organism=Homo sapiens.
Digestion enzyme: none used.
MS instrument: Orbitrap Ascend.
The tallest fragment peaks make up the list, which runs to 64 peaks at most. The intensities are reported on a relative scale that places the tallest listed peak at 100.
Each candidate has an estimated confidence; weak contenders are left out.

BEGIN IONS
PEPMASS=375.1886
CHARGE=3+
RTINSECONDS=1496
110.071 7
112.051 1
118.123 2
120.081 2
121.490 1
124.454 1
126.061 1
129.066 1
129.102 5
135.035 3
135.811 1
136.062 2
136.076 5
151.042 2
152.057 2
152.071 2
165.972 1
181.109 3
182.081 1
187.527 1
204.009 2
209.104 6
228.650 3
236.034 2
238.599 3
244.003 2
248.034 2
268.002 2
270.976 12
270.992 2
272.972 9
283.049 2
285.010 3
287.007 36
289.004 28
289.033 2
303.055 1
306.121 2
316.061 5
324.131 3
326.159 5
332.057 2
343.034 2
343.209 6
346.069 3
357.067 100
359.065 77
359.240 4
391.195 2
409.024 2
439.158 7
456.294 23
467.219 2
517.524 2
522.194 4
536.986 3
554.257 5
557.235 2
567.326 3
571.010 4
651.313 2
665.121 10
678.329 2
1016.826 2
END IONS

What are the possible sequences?
HADDTQPARL
Confidence: confident, 99%

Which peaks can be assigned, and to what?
{"359.240": "y3", "456.294": "y4", "228.650": "y4 2+", "209.104": "b2", "324.131": "b3", "439.158": "b4", "567.326": "y5-NH3", "306.121": "b3-H2O", "522.194": "b5-H2O", "181.109": "a2", "110.071": "Imm-H"}